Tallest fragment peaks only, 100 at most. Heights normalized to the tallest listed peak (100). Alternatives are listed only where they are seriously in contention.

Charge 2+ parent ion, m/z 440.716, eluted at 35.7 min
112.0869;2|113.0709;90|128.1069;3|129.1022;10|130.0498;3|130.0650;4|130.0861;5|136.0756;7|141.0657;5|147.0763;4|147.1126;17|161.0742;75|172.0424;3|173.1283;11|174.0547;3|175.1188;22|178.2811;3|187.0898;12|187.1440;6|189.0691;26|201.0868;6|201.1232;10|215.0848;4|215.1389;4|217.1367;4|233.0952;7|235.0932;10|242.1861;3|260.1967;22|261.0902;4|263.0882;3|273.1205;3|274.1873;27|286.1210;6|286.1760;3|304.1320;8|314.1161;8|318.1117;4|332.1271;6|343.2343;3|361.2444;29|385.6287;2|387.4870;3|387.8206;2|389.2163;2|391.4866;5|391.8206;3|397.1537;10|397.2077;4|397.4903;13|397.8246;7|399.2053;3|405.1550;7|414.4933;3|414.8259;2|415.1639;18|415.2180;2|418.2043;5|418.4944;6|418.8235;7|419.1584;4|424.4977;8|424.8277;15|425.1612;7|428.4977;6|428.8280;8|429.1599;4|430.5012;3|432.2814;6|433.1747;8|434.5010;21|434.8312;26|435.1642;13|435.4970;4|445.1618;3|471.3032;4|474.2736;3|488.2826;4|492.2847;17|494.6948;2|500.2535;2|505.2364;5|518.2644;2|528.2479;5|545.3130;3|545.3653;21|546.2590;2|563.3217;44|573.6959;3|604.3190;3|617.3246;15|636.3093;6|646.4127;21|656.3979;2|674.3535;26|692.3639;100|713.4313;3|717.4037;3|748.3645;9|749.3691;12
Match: GMEAMTLK - firm, 99%
PTMs: none; Elemental formula: C36H65N9O12S2; Calculated monoisotopic mass: 879.4194 Da; Explained intensity: 40%; Bonds covered: 6 of 7; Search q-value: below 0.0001; Precursor neutral mass: 879.417 Da
Fragment ions:
m/z 129.1022: y_1-H2O
m/z 130.0861: y_1-NH3
m/z 147.1126: y_1
m/z 161.0742: a_2
m/z 189.0691: b_2
m/z 242.1861: y_2-H2O
m/z 260.1967: y_2
m/z 286.1210: int AMT-H2O
m/z 304.1320: int AMT
m/z 314.1161: int MEA-H2O
m/z 318.1117: b_3
m/z 332.1271: int MEA
m/z 343.2343: y_3-H2O
m/z 361.2444: y_3
m/z 433.1747: int EAMT
m/z 474.2736: y_4-H2O
m/z 492.2847: y_4
m/z 545.3130: y_5-H2O
m/z 563.3217: y_5
m/z 674.3535: y_6-H2O
m/z 692.3639: y_6

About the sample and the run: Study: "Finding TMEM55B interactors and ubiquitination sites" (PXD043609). Sample source (organism): Homo sapiens. Sample details: strain: U2OS; material: cells; genotype: overexpression of TMEM55B-GFP; extract: GFP immunoprecipitation, gel bands. Peptides were generated by digestion with trypsin. Run on Orbitrap Fusion Lumos, fragmented with HCD.